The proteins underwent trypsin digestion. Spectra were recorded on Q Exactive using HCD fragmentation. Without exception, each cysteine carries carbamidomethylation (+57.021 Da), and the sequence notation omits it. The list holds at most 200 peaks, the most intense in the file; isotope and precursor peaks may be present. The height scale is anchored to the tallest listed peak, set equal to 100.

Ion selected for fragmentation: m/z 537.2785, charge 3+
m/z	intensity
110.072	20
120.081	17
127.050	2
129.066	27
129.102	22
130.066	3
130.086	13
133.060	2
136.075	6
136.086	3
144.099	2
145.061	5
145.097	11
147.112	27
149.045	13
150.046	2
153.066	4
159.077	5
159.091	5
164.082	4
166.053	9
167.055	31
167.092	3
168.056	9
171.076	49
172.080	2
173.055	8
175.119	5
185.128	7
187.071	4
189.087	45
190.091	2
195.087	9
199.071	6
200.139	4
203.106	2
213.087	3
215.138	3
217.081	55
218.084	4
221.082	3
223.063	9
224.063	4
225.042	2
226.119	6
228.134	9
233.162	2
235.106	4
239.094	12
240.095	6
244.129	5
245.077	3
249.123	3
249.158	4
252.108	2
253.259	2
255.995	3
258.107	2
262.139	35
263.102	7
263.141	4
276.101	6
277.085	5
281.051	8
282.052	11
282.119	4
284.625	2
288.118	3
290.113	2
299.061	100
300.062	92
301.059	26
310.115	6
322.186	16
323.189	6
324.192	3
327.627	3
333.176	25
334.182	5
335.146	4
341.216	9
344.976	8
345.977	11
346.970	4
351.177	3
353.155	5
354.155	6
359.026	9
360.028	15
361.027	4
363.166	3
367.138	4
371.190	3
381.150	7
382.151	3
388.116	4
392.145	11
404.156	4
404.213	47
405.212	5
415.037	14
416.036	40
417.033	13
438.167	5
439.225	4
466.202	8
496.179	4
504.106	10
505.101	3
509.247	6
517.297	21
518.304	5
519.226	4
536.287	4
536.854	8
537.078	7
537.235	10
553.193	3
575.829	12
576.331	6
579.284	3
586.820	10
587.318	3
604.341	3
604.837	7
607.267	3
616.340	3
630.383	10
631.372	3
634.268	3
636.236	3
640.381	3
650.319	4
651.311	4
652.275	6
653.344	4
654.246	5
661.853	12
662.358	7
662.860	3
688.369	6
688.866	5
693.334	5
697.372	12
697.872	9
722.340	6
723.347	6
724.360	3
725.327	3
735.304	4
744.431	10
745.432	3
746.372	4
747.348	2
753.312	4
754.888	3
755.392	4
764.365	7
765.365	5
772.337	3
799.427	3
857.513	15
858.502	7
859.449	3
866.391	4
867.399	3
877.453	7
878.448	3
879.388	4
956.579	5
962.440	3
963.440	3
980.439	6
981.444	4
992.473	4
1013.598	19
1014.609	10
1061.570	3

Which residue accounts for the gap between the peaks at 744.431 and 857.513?
Delta = 113.082; match: leucine or isoleucine (L/I) (residue mass 113.084).

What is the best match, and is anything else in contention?
- TDAN(deam)GHGVINLLAADK - 90%

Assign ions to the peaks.
y1 at 147.11 | y2 at 262.14 | y3 at 333.18 | y3²⁺ at 167.09 | y4 at 404.21 | y5 at 517.30 | y6 at 630.38 | y7 at 744.43 | y8 at 857.51 | y9 at 956.58 | y10 at 1013.60 | y11²⁺ at 575.83 | y12²⁺ at 604.34 | y13²⁺ at 661.85 | y14²⁺ at 697.37 | y15²⁺ at 754.89 | b2 at 217.08 | b3 at 288.12 | b7 at 654.25 | b7²⁺ at 327.63 | b8 at 753.31 | b9 at 866.39 | b10 at 980.44 | y1-H2O at 129.10 | y1-NH3 at 130.09 | y2-H2O at 244.13 | y13-NH3²⁺ at 653.34 | y14-H2O²⁺ at 688.37 | y15-NH3²⁺ at 746.37 | b2-H2O at 199.07 | b6-H2O²⁺ at 290.11 | b7-H2O at 636.24 | b8-H2O at 735.30 | b10-H2O at 962.44 | a2 at 189.09 | int. GHG at 252.11 | int. AAD at 258.11 | int. N(deam)GH at 310.12 | int. INL at 341.22 | int. GHGV at 351.18 | int. N(deam)GHG at 367.14 | int. LAAD at 371.19 | int. AN(deam)GH at 381.15 | H immonium at 110.07 | a2 M+1 at 190.09 | b2 M+1 at 218.08 | y2 M+1 at 263.14 | y3 M+1 at 334.18 | int. AN(deam)GH M+1 at 382.15 | y5 M+1 at 518.30 | y11²⁺ M+1 at 576.33 | y13²⁺ M+1 at 662.36 | y13²⁺ M+2 at 662.86 | y14-H2O²⁺ M+1 at 688.87 | y14²⁺ M+1 at 697.87 | y7 M+1 at 745.43 | y15²⁺ M+1 at 755.39 | b9 M+1 at 867.40 | b10-H2O M+1 at 963.44 | b10 M+1 at 981.44 | y10 M+1 at 1014.61

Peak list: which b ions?
b2, b3, b7, b8, b9 and b10.

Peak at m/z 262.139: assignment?
The ion y2 accounts for m/z 262.139: the last 2 residues (DK), charge 1+.